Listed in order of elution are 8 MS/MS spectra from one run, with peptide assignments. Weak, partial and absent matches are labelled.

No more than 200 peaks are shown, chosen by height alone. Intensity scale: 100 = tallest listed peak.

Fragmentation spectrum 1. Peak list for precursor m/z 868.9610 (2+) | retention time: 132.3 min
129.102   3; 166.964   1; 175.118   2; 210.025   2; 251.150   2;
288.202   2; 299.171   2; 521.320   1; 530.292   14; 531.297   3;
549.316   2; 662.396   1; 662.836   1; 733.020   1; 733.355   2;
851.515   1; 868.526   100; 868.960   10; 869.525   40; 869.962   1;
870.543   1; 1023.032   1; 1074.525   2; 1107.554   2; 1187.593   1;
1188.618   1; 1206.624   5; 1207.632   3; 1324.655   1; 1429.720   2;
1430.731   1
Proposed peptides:
#1 VAQLHIDSGWVPANTK selected as M+1 (90%)
Elemental formula: C78H122N22O23; Protein's organism: Pseudomonas putida
Fragment assignments: 129.102 (y1-H2O), 251.150 (internal LH), 299.171 (b3), 521.320 (a5), 530.292 (y5), 531.297 (y5 M+1), 549.316 (b5), 662.396 (b6), 662.836 (y12 2+), 1074.525 (y10), 1107.554 (b10), 1187.593 (y11), 1188.618 (b11-H2O), 1206.624 (b11), 1207.632 (b11 M+1), 1324.655 (y12)

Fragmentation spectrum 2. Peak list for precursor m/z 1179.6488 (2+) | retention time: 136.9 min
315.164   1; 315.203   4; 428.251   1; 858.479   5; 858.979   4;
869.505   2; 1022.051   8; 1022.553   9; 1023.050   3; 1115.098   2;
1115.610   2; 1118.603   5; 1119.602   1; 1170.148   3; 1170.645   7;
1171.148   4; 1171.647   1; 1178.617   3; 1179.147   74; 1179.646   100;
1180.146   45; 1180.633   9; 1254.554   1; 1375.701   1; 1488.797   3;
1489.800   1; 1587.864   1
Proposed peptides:
#1 SLNIVDKVIQEPLGGAHRDPAK selected as M+1 (90%)
Elemental formula: C103H173N31O32; Protein's organism: Pseudomonas putida
Fragment assignments: 315.164 (b3), 315.203 (y3), 428.251 (b4), 858.479 (y16 2+), 858.979 (y16 2+ M+1), 869.505 (b8), 1022.051 (b19 2+), 1022.553 (b19 2+ M+1), 1023.050 (b19 2+ M+2), 1118.603 (y11), 1119.602 (y11 M+1), 1170.148 (p-H2O 2+), 1170.645 (p-NH3 2+), 1171.148 (p-NH3 2+ M+1), 1171.647 (p-NH3 2+ M+2), 1179.147 (p 2+), 1179.646 (p 2+ M+1), 1180.146 (p 2+ M+2), 1375.701 (y13), 1488.797 (y14), 1489.800 (y14 M+1), 1587.864 (y15)

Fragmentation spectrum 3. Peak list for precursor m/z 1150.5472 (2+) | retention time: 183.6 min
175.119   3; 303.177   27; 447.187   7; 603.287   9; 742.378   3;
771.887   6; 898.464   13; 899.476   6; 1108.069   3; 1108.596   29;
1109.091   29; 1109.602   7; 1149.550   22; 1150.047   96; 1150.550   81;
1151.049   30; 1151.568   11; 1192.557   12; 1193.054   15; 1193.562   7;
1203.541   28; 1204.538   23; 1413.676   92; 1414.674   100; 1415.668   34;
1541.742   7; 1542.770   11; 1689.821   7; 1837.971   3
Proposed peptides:
#1 MVDTYFKPLPGYYFTGDGAR selected as M+2 (90%)
Elemental formula: C108H152N24O30S; Protein's organism: Pseudomonas putida
Fragment assignments: 175.119 (y1), 303.177 (y3), 447.187 (b4), 1149.550 (p 2+), 1150.047 (p 2+ M+1), 1150.550 (p 2+ M+2), 1151.049 (p 2+ M+3), 1203.541 (y11), 1204.538 (y11 M+1), 1413.676 (y13), 1414.674 (y13 M+1), 1415.668 (y13 M+2)

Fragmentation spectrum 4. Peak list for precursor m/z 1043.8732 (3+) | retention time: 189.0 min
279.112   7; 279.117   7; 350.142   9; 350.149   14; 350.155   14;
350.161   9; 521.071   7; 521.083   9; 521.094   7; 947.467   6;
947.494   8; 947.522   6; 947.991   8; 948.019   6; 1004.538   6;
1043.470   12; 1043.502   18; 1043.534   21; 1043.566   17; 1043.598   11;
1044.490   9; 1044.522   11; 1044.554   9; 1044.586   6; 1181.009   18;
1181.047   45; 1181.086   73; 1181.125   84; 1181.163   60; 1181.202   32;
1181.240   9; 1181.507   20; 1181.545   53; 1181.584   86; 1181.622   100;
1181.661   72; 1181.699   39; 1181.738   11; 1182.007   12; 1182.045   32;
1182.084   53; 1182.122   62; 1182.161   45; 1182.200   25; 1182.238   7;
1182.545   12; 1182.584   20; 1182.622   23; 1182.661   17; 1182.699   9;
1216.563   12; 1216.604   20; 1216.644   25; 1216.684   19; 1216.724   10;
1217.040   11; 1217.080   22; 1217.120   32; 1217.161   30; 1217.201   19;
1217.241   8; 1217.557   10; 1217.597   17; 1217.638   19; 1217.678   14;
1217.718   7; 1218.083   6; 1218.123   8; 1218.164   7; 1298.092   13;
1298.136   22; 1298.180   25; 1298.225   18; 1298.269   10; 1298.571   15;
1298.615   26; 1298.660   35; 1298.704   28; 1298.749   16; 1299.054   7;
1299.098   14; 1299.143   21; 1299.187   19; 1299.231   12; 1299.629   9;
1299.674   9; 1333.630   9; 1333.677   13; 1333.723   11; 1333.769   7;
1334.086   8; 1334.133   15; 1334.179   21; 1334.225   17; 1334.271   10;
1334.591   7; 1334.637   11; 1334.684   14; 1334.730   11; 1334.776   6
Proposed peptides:
#1 FMALAYAPGAELPQPYPRPNLQIEAQSR selected as M+1 (90%)
Elemental formula: C142H218N38O40S; Protein's organism: Pseudomonas putida
Fragment assignments: 279.117 (b2), 350.155 (b3), 947.494 (y16 2+), 947.991 (y16 2+ M+1), 1181.125 (y21 2+), 1216.644 (y22 2+), 1298.180 (y23 2+)

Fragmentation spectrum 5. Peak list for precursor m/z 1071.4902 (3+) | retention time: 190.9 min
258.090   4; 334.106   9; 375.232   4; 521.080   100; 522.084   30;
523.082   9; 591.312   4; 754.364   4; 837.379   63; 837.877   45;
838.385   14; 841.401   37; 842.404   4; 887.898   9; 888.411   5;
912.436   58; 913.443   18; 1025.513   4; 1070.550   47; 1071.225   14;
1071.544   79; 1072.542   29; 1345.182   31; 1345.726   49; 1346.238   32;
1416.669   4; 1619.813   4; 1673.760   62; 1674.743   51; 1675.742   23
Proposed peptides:
#1 MSDLGYQSNAQAGLTPC(cam)YNNLASYTDSLR selected as M+2 (85%)
Elemental formula: C135H208N38O49S2; Protein's organism: Pseudomonas putida
Fragment assignments: 258.090 (internal PC(cam)), 334.106 (b3), 375.232 (y3), 591.312 (y5), 754.364 (y6), 837.379 (y14 2+), 837.877 (y14 2+ M+1), 838.385 (y14 2+ M+2), 841.401 (y7), 842.404 (y7 M+1), 887.898 (y15 2+), 912.436 (y8), 913.443 (y8 M+1), 1025.513 (y9), 1416.669 (y12), 1673.760 (y14)

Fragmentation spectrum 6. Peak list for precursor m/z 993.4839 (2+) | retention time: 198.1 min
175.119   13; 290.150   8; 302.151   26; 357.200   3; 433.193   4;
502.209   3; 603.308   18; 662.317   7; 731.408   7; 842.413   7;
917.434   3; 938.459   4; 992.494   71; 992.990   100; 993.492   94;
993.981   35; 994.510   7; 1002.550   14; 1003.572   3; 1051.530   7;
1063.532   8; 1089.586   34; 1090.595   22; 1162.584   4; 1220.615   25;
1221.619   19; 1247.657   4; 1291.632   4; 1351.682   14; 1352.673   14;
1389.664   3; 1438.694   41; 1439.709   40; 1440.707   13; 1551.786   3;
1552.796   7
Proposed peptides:
#1 LGMMLSMMSGTIKGEIER selected as M+2 (90%)
Elemental formula: C82H146N22O26S4; Protein's organism: Pseudomonas putida
Fragment assignments: 175.119 (y1), 302.151 (b3), 433.193 (b4), 603.308 (y5), 731.408 (y6), 992.494 (p 2+), 992.990 (p 2+ M+1), 993.492 (p 2+ M+2), 1002.550 (y9), 1089.586 (y10), 1090.595 (y10 M+1), 1220.615 (y11), 1221.619 (y11 M+1), 1351.682 (y12), 1352.673 (y12 M+1), 1438.694 (b14), 1439.709 (b14 M+1), 1440.707 (b14 M+2), 1551.786 (y14), 1552.796 (y14 M+1)

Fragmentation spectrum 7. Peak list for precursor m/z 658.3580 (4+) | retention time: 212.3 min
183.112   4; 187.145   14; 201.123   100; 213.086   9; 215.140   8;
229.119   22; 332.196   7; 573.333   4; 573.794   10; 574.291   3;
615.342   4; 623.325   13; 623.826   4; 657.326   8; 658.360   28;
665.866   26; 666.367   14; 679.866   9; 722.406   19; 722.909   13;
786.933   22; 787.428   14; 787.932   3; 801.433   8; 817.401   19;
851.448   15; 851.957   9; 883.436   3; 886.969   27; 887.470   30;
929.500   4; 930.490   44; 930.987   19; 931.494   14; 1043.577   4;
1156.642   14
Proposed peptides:
#1 DLEQLRPQAWHVLILDEAQNIK selected as M+1 (75%)
#2 DLEHLRSVHWSLLILDEAQNIK selected as M+1 (10%)
The fragments do not clearly separate these candidates.
Fragment assignments (best match): 201.123 (a2), 229.119 (b2), 573.333 (y5), 817.401 (y7), 929.500 (y16-NH3 2+), 930.490 (y8), 931.494 (y8 M+1), 1043.577 (y9), 1156.642 (y10)

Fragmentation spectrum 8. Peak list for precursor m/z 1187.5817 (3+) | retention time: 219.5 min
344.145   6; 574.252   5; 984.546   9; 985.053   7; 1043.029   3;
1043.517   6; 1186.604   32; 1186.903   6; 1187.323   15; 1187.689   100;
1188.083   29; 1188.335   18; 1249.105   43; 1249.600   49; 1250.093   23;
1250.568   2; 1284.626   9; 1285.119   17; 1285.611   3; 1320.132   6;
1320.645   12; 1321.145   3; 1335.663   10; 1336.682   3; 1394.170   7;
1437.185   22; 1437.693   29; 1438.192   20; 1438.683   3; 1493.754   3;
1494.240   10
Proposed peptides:
#1 IDDVMISFAAPGGSVGPHFDNYDVFLLQGHGQR selected as M+1 (50%)
#2 IDDVMISFAAPGGSVGPHFDNYDVFLLQGHGKR selected as M+1 (5%)
The fragments do not clearly separate these candidates.
Fragment assignments (best match): 344.145 (b3), 574.252 (b5), 1249.105 (y23 2+), 1249.600 (y23 2+ M+1), 1250.093 (y23 2+ M+2), 1284.626 (y24 2+), 1285.119 (y24 2+ M+1), 1285.611 (y24 2+ M+2), 1320.132 (y25 2+), 1320.645 (y25 2+ M+1), 1321.145 (y25 2+ M+2), 1437.185 (y27 2+), 1437.693 (y27 2+ M+1), 1438.192 (y27 2+ M+2), 1438.683 (y27 2+ M+3), 1493.754 (y28 2+)

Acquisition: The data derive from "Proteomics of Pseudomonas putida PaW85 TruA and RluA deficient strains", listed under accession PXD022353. The sample was prepared from Pseudomonas putida KT2440. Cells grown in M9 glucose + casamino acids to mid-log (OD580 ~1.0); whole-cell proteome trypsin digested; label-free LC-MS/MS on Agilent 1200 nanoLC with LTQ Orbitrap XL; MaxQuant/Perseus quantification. Experimental condition: strain: PaW85 (KT2440 isogenic); material: whole cells; genotype: rluA deletion; medium: M9 glucose + casamino acids; time: mid-log phase. The digest was prepared with trypsin. Which instrument? LTQ Orbitrap XL.